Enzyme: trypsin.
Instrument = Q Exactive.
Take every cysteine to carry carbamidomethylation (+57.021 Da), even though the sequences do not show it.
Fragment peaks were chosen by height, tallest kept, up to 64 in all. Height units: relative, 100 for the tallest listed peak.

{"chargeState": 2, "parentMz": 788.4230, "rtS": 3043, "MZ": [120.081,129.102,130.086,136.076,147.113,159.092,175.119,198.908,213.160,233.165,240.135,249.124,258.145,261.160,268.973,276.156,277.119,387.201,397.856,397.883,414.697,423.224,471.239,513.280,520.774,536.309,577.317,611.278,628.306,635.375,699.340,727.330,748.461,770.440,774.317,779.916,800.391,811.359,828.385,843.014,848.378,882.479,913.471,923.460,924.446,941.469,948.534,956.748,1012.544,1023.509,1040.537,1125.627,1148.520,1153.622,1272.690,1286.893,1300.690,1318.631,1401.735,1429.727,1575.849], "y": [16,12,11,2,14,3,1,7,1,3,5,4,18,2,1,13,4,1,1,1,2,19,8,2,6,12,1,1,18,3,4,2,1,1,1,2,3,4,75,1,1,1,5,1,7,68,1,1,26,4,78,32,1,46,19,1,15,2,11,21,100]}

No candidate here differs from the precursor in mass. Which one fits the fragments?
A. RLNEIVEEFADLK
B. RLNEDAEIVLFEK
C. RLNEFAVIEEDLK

B. Matches (b and y ions) = 3 for A, 20 for B and 3 for C.

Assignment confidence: confident
Fragment matches: 147.113 [y(1)] | 276.156 [y(2)] | 423.224 [y(3)] | 536.309 [y(4)] | 635.375 [y(5)] | 748.461 [y(6)] | 948.534 [y(8)] | 513.280 [b(4)] | 628.306 [b(5)] | 699.340 [b(6)] | 828.385 [b(7)] | 414.697 [b(7)^2] | 941.469 [b(8)] | 471.239 [b(8)^2] | 1040.537 [b(9)] | 520.774 [b(9)^2] | 1153.622 [b(10)] | 577.317 [b(10)^2] | 1300.690 [b(11)] | 1429.727 [b(12)] | 129.102 [y(1)-H2O] | 130.086 [y(1)-NH3] | 258.145 [y(2)-H2O] | 1401.735 [y(12)-H2O] | 611.278 [b(5)-NH3] | 811.359 [b(7)-NH3] | 923.460 [b(8)-H2O] | 924.446 [b(8)-NH3] | 1023.509 [b(9)-NH3] | 800.391 [a(7)] | 913.471 [a(8)] | 1012.544 [a(9)] | 1125.627 [a(10)] | 1272.690 [a(11)] | 779.916 [precursor-NH3^2] | 1575.849 [precursor] | 213.160 [int IV] | 233.165 [int LF-CO] | 249.124 [int FE-CO] | 261.160 [int LF] | 277.119 [int FE] | 120.081 [immonium F]